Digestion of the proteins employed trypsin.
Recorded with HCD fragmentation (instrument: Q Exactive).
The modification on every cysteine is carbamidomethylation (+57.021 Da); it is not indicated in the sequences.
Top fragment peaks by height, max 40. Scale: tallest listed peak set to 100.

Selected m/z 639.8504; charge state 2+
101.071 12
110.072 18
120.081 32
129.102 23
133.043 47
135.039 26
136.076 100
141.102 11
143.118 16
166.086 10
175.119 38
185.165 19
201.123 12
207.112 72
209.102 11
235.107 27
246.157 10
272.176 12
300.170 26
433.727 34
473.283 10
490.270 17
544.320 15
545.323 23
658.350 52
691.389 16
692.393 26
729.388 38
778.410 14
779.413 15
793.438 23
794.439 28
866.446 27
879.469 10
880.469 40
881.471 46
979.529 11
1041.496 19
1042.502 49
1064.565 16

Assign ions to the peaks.
y1	175.119
y6	658.350
y7	729.388
y8	866.446
y8++	433.727
y9	979.529
y9++	490.270
b2	300.170
a2	272.176
Imm-H	110.072

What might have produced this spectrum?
{"LWLHAPSVAER": 0.99}